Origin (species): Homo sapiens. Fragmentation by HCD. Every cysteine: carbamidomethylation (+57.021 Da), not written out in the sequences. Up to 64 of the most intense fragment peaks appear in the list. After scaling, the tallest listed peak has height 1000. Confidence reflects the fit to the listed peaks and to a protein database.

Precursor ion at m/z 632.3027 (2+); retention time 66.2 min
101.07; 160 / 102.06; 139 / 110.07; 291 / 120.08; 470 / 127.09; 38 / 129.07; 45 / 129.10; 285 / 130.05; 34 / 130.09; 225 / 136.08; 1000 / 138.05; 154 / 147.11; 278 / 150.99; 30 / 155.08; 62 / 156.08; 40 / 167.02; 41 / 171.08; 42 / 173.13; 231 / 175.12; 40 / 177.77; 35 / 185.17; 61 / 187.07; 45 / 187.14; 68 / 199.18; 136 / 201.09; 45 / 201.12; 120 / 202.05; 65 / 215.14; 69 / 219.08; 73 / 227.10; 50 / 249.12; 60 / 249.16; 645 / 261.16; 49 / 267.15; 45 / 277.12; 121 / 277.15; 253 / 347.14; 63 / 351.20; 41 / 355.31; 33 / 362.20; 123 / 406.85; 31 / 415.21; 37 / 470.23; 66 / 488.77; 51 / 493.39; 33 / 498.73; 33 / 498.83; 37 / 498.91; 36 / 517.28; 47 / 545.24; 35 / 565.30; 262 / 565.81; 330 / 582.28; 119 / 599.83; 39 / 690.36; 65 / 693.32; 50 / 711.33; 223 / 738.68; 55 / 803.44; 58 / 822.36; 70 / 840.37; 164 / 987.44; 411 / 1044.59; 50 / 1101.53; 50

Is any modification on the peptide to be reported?
The answer is no.

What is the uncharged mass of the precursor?
In daltons, 1262.591, from (m/z − 1.00728) × 2.

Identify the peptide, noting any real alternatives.
YLFEEGYTNK
Probability correct: 0.90

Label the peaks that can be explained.
147.11 (y1), 261.16 (y2), 362.20 (y3), 582.28 (y5), 711.33 (y6), 840.37 (y7), 987.44 (y8), 277.15 (b2), 129.10 (y1-H2O), 130.09 (y1-NH3), 693.32 (y6-H2O), 822.36 (y7-H2O), 249.16 (a2), 187.07 (EG internal), 249.12 (FE-CO internal), 277.12 (FE internal), 102.06 (imm. E), 120.08 (imm. F), 136.08 (imm. Y)